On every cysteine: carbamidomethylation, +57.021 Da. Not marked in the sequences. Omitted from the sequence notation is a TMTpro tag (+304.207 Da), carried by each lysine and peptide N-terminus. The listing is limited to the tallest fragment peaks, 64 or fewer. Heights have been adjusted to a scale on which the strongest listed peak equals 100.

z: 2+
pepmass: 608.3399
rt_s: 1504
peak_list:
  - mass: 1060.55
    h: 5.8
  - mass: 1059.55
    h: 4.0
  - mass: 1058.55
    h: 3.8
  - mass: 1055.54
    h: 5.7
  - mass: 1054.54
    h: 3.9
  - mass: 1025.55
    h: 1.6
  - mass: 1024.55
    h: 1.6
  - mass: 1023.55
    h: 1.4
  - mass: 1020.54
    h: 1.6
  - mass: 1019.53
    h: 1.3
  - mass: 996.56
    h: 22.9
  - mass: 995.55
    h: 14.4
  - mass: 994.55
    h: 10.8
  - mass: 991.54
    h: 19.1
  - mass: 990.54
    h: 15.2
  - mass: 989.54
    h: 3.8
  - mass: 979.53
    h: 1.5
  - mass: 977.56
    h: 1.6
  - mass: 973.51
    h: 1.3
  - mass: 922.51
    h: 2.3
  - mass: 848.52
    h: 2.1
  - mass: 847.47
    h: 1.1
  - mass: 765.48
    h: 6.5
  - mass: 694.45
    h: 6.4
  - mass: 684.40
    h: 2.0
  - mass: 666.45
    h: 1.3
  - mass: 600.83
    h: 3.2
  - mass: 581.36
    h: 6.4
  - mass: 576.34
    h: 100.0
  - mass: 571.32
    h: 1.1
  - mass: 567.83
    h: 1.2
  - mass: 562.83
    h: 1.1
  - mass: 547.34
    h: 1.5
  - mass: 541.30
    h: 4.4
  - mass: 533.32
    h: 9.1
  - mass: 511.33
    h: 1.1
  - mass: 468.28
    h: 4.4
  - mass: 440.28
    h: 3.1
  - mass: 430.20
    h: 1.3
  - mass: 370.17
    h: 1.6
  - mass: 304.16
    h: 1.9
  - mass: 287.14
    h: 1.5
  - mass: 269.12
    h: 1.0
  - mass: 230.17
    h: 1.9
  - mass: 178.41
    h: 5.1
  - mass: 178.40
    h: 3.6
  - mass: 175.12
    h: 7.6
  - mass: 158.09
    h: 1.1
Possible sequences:
  YLLAM[Oxidation]ER - probable
Chemical formula: C48[13C]7H91N11[15N]2O15S | Calculated mass: 1214.6654 Da | Precursor mass error: -0.1 ppm | Explained intensity: 50% | Backbone bonds with an ion: 6 of 6 | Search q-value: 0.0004 | Observed mass: 1214.665 Da
What each peak is:
158.09 → y1-NH3
175.12 → y1
287.14 → y2-NH3
304.16 → y2
440.28 → a1
468.28 → b1
571.32 → y5-CH4SO
576.34 → precursor-CH4SO 2+
581.36 → b2
666.45 → a3
684.40 → y6-CH4SO
694.45 → b3
765.48 → b4
848.52 → b5-CH4SO
977.56 → b6-CH4SO
1023.55 → b6-H2O
1024.55 → b6-H2O 13C
1025.55 → b6-H2O 13C2

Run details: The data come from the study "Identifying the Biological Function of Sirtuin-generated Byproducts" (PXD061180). This one is from Homo sapiens. Recorded for this sample: strain: HCT116; material: cell lysate; extract: soluble fraction after 48-58 °C heat gradient; multiplexed treatments: water control, O-acetyl-ADP-ribose, ADP-ribose, nicotinamide, NAD, AMP (1 mM each). The peptides result from digestion with trypsin. Instrument: Orbitrap Fusion Lumos (fragmentation by HCD).